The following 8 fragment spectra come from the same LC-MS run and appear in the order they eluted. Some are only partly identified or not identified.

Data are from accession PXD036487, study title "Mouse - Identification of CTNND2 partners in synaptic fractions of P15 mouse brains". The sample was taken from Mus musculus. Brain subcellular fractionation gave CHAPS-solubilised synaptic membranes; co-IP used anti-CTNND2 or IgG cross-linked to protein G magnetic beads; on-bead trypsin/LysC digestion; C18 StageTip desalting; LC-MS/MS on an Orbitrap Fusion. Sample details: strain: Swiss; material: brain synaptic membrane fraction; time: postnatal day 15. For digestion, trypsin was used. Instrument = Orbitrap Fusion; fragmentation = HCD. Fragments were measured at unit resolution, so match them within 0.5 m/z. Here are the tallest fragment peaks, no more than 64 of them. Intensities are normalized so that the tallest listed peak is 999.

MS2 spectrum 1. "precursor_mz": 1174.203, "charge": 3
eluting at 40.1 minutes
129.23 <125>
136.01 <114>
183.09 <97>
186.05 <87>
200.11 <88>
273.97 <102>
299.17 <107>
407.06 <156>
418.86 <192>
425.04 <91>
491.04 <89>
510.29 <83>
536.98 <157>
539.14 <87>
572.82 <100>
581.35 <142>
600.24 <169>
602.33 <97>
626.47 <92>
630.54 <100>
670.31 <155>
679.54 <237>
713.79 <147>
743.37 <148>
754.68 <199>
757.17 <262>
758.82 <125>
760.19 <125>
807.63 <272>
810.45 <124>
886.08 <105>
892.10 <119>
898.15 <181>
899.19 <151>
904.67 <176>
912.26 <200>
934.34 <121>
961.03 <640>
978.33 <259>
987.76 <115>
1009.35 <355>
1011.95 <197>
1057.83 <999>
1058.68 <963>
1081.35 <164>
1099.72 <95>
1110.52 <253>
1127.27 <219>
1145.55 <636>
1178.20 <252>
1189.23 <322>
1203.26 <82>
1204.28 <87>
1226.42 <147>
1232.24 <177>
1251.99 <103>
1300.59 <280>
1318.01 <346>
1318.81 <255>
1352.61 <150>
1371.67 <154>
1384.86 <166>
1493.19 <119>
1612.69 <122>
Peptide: YYSEGESAGGGSSSSPPPPLVAQNSGGGGAAGGGPGDRK selected as M+1
Match confidence: 0.25
Close rivals: YYSEGESAGGGSSSSPPPPLVAQN[Deamidated]SGGGGAAGGGPGDRK, 0.05
Annotated peaks, taking the likeliest candidate: 743.37 (y8), 1612.69 (y19), 912.26 (y21²⁺), 1009.35 (y23²⁺), 1057.83 (y24²⁺), 1352.61 (y32²⁺), 600.24 (b5), 1145.55 (b12), 898.15 (b19²⁺), 1204.28 (b25²⁺), 1318.01 (b29²⁺), 129.23 (y1-H2O), 299.17 (a2), 136.01 (imm. Y)

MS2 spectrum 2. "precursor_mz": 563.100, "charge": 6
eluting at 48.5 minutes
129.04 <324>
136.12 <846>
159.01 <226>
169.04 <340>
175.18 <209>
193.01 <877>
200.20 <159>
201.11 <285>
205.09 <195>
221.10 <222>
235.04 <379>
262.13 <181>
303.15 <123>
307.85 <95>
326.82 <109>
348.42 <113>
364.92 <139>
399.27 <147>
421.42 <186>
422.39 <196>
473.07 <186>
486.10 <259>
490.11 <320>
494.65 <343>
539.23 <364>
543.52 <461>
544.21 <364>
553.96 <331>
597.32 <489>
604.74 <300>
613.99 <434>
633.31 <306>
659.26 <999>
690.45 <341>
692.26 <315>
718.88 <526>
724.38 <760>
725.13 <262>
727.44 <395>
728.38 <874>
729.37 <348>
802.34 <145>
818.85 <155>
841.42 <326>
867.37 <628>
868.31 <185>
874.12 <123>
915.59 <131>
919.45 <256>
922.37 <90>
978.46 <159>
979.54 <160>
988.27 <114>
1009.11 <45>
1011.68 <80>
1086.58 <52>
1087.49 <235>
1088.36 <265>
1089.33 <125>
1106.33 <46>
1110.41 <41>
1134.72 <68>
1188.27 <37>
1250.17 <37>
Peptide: GYPHLCSICDLPVHSN[Deamidated]KEWSQHINGASHSR
Match confidence: 0.55
Close rivals: GYPHLCSICDLPVHSNKEWSQHINGASHSR selected as M+1, 0.25
Deamidation and a 13C precursor both add about 1 Da.
Annotated peaks, taking the likeliest candidate: 175.18 (y1), 262.13 (y2), 399.27 (y3), 200.20 (y3²⁺), 486.10 (y4), 307.85 (y6²⁺), 728.38 (y7), 364.92 (y7²⁺), 841.42 (y8), 421.42 (y8²⁺), 978.46 (y9), 553.96 (y10²⁺), 690.45 (y12²⁺), 818.85 (y14²⁺), 988.27 (y17²⁺), 1086.58 (y19²⁺), 221.10 (b2), 979.54 (y17-H2O²⁺), 193.01 (a2), 597.32 (y11²⁺ or y6-NH3), 613.99 (y16³⁺ or y6), 136.12 (imm. Y), 159.01 (imm. W), 729.37 (y7 isotope)

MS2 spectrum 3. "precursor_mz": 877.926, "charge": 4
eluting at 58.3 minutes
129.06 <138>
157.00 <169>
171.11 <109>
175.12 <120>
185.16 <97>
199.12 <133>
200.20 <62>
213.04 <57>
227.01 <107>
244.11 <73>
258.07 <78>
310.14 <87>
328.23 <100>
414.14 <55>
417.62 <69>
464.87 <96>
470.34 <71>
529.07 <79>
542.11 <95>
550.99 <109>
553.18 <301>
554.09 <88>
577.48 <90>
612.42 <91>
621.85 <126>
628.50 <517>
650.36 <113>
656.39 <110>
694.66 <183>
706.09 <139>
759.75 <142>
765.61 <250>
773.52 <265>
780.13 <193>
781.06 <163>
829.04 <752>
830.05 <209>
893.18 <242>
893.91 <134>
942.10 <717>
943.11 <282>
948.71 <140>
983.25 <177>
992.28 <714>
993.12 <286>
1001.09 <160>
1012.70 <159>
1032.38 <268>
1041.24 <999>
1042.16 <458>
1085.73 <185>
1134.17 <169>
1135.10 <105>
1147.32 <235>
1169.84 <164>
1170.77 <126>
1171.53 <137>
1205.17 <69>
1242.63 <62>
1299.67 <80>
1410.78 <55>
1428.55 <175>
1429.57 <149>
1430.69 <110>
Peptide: KEQAGQMPETAAGEPTPEPPRTSSPTS[Phospho]LPPLAR
Match confidence: 0.40
Close rivals: KEQAGQMPETAAGEPTPEPPRTSS[Phospho]PTSLPPLAR, 0.35; KEQAGQMPETAAGEPTPEPPRTSSPT[Phospho]SLPPLAR, 0.10; KEQAGQMPETAAGEPTPEPPRTS[Phospho]SPTSLPPLAR, 0.10
These differ only in where the modification sits.
Taxon: Mus musculus
Annotated peaks, taking the likeliest candidate: 175.12 (y1), 553.18 (y5), 417.62 (y7²⁺), 829.04 (y15²⁺), 893.91 (y16²⁺), 942.10 (y17²⁺), 628.50 (y17³⁺), 992.28 (y18²⁺), 1041.24 (y19²⁺), 694.66 (y19³⁺), 1134.17 (y21²⁺), 1169.84 (y22²⁺), 1205.17 (y23²⁺), 258.07 (b2), 1171.53 (b11), 1242.63 (b12), 621.85 (b12²⁺), 1299.67 (b13), 650.36 (b13²⁺), 1428.55 (b14), 948.71 (b27³⁺), 157.00 (y1-H2O), 554.09 (y5 isotope), 1429.57 (b14 isotope)

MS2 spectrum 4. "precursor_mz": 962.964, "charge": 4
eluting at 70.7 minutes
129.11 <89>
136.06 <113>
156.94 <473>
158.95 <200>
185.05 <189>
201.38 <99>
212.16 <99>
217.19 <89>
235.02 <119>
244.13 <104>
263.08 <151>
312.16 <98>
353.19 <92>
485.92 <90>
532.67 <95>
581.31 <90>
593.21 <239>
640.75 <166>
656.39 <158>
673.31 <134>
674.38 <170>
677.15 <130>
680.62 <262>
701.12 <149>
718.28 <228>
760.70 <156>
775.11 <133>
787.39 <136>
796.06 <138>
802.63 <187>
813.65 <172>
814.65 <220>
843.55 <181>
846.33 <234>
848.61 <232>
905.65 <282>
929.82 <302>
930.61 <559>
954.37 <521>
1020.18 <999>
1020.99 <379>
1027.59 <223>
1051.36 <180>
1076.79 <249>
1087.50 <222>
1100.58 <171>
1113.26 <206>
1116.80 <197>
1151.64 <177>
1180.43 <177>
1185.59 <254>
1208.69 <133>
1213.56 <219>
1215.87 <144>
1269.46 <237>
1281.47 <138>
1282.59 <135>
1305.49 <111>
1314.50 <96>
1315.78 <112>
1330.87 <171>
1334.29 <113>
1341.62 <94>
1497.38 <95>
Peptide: STSGQDRIGPGSGFSNFNPNSNPSAWPALVQEGTSRK selected as M+1
Match confidence: 0.30
Annotated peaks: 1185.59 (y11), 1020.18 (y19²⁺), 680.62 (y19³⁺), 775.11 (b16²⁺), 848.61 (b17²⁺), 905.65 (b18²⁺), 954.37 (b19²⁺), 129.11 (y1-H2O), 787.39 (y7-H2O), 1315.78 (y24-H2O²⁺), 158.95 (imm. W)

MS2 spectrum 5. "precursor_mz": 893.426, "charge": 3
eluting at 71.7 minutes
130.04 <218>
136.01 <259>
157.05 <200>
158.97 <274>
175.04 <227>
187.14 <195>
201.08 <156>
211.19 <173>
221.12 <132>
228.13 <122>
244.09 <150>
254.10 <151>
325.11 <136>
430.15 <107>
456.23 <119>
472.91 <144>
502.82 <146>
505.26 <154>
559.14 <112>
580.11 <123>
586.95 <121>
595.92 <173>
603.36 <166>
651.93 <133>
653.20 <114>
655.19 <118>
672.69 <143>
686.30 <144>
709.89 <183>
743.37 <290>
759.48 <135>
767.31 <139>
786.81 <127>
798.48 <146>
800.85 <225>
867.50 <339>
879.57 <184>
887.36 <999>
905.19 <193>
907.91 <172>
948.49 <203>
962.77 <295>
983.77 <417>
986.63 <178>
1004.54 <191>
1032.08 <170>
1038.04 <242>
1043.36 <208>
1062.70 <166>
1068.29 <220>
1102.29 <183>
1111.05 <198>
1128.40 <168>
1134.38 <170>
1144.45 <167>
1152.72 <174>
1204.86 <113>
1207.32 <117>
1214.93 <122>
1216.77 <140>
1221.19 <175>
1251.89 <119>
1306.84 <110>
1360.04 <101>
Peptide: GRQYPWGVAEVENGEHCDFTILR selected as M+2
Match confidence: 0.80
Close rivals: GRQYPWGVAEVEN[Deamidated]GEHCDFTILR selected as M+1, 0.20
Deamidation and a 13C precursor both add about 1 Da.
Taxon: Mus musculus
Annotated peaks, taking the likeliest candidate: 175.04 (y1), 867.50 (y7), 1004.54 (y8), 595.92 (y10²⁺), 653.20 (y11²⁺), 767.31 (y13²⁺), 1038.04 (y18²⁺), 505.26 (b4), 1144.45 (b10), 1251.89 (b22²⁺), 157.05 (y1-H2O), 325.11 (b3-NH3 or y5²⁺), 472.91 (b8²⁺ or y12-H2O³⁺), 136.01 (imm. Y), 158.97 (imm. W)

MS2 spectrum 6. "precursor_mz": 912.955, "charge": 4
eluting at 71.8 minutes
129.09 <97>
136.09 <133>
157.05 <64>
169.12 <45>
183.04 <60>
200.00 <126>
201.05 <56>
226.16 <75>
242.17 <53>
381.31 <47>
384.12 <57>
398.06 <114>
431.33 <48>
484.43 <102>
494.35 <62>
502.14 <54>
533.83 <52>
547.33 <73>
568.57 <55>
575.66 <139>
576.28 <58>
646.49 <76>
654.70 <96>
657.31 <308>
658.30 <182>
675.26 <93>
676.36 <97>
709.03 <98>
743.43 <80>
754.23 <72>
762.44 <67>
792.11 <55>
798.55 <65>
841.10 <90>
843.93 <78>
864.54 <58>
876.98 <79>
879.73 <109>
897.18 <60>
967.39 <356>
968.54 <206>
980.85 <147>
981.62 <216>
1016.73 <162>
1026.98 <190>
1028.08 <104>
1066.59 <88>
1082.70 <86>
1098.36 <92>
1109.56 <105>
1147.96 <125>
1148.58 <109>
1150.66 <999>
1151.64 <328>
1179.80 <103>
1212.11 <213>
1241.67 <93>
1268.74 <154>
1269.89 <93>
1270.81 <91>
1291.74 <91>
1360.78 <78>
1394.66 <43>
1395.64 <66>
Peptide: GHFPNGVTSVLGPAAEAKPSPVGEGPQVPSNMTFDR selected as M+1
Match confidence: 0.80
Annotated peaks: 967.39 (y8), 484.43 (y8²⁺), 1066.59 (y9), 533.83 (y9²⁺), 646.49 (y11²⁺), 1241.67 (y24²⁺), 980.85 (y29³⁺), 1109.56 (b11), 1150.66 (b24²⁺), 157.05 (y1-H2O), 1148.58 (b12-H2O or y22-H2O²⁺), 1291.74 (b27²⁺ or y11), 968.54 (y8 isotope)

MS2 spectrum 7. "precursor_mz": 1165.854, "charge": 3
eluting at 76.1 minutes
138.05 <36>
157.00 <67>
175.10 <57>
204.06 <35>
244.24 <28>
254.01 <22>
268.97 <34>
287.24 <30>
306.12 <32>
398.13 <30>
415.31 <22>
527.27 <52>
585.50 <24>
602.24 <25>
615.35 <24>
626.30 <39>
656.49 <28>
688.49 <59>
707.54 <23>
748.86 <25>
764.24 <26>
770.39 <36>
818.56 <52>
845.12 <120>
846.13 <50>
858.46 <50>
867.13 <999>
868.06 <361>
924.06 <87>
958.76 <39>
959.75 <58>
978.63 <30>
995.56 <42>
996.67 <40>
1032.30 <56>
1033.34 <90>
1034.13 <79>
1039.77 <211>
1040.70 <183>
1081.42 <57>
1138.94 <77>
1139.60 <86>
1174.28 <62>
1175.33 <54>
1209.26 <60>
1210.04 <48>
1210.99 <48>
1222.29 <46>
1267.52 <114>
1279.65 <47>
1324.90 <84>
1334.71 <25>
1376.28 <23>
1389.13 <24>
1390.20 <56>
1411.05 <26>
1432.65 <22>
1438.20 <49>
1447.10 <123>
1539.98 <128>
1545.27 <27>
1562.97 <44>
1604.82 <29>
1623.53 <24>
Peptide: AGASEGEDEDDAADEDALPPYSELELSRGELSR selected as M+2
Match confidence: 0.99
Taxon: Mus musculus
Annotated peaks: 175.10 (y1), 688.49 (y12²⁺), 867.13 (y15²⁺), 1174.28 (y21²⁺), 1267.52 (y23²⁺), 845.12 (y23³⁺), 1324.90 (y24²⁺), 1447.10 (y26²⁺), 1539.98 (y28²⁺), 287.24 (b4), 602.24 (b7), 978.63 (b20²⁺), 398.13 (b5-H2O)

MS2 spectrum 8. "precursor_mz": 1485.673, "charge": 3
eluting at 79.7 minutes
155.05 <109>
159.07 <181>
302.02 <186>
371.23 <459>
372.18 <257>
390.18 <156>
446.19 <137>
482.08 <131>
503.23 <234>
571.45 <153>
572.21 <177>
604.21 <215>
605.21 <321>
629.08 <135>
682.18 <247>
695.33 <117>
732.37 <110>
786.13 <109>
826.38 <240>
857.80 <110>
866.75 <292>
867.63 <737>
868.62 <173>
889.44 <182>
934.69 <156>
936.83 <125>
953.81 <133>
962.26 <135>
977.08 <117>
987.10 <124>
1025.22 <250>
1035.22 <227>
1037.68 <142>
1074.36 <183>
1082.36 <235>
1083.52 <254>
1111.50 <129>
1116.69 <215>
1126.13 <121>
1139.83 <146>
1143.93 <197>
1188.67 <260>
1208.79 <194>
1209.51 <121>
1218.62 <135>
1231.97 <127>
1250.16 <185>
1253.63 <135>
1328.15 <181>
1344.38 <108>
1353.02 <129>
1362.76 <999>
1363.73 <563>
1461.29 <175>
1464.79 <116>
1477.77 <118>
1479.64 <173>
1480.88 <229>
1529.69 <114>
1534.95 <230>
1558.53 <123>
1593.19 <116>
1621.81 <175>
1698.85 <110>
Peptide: QLEPWGTEHQEANQVDWDLSASAEPTGDPGPSEYQTLNEK selected as M+1
Match confidence: 0.85
Taxon: Mus musculus
Annotated peaks: 390.18 (y3), 503.23 (y4), 732.37 (y6), 1111.50 (y9), 1208.79 (y10), 605.21 (y10²⁺), 1362.76 (y12), 682.18 (y12²⁺), 1477.77 (y13), 1534.95 (y14), 371.23 (b3), 1025.22 (b17²⁺), 1188.67 (b10-H2O), 604.21 (y5 or b10²⁺), 1479.64 (precursor-H2O³⁺), 159.07 (imm. W), 1363.73 (y12 isotope)